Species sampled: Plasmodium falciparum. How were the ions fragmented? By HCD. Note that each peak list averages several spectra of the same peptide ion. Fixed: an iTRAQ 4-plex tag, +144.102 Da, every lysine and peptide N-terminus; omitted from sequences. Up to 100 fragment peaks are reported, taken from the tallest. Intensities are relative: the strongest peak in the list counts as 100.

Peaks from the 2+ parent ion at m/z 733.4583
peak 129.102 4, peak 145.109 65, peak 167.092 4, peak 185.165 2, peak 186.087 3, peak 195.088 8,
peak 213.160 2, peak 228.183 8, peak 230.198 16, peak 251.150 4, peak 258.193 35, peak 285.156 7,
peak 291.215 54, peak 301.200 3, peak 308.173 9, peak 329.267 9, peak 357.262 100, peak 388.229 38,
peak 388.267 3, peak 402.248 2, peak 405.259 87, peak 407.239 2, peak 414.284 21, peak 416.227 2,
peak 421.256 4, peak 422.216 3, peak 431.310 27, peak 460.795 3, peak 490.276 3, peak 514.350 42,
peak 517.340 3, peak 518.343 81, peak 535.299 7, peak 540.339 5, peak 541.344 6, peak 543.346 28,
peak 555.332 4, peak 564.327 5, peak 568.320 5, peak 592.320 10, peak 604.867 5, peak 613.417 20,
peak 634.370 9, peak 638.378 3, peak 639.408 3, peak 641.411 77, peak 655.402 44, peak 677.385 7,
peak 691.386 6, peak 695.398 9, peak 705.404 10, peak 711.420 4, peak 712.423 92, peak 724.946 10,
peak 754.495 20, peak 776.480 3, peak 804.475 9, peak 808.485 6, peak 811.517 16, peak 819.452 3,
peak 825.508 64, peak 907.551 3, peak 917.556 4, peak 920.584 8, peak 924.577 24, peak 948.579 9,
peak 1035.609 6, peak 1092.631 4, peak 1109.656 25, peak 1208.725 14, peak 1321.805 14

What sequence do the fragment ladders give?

Since the precursor at m/z 733.4583 has charge 2+, its neutral mass is 1464.902 Da.

y fragments, read from the C-terminus, starting with one water and one proton (19.018):
y1 291.215: +272.197 = K(+144.10)
y2 405.259: +114.044 = N
y3 518.343: +113.084 = L/I
y4 655.402: +137.059 = H
y5 712.423: +57.021 = G
y6 825.508: +113.085 = L/I
y7 924.577: +99.069 = V
y9 1109.656: +185.079 = possibly A + N, or G + Q (order not shown)
y10 1208.725: +99.069 = V
End of the y ladder to MH+: 257.18 = L/I with the terminal +144.10

The b series goes from the N-terminus, and its starting value is a proton (1.007):
b1 258.193: +257.186 = L/I with the terminal +144.10
b2 357.262: +99.069 = V
b3 414.284: +57.022 = G
b5 641.411: +227.127 = possibly A + R, or L/I + N, or Q + V (order not shown)
b6 754.495: +113.084 = L/I
b7 811.517: +57.022 = G
b8 948.579: +137.062 = H
MH+ - H2O - last b ion: 499.32 = a gap, not read here

Across the two ladders, b 414.284 to the complement of y 924.577: 128.06 = Q

The match is the peptide LVGQVIGHLNK. Its calculated mass is 1464.902 Da. Caveat: nothing in these steps tells L from I.

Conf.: 0.99
Interpreted peaks:
  145.109 cleaved tag
  167.092 internal GH-CO
  185.165 internal VI-CO
  186.087 internal GQ
  195.088 internal GH
  213.160 internal VI
  230.198 a(1)+
  251.150 internal HL
  258.193 b(1)+
  285.156 internal VGQ
  291.215 y(1)+
  308.173 internal IGH
  329.267 a(2)+
  357.262 b(2)+
  388.229 y(2)-NH3+
  405.259 y(2)+
  407.239 internal VIGH
  414.284 b(3)+
  421.256 internal IGHL
  422.216 internal GHLN
  518.343 y(3)+
  555.332 y(9)++
  604.867 y(10)++
  613.417 a(5)+
  638.378 y(4)-NH3+
  641.411 b(5)+
  655.402 y(4)+
  695.398 y(5)-NH3+
  712.423 y(5)+
  724.946 precursor-NH3++
  754.495 b(6)+
  808.485 y(6)-NH3+
  811.517 b(7)+
  825.508 y(6)+
  907.551 y(7)-NH3+
  920.584 a(8)+
  924.577 y(7)+
  948.579 b(8)+
  1035.609 y(8)-NH3+
  1092.631 y(9)-NH3+
  1109.656 y(9)+
  1208.725 y(10)+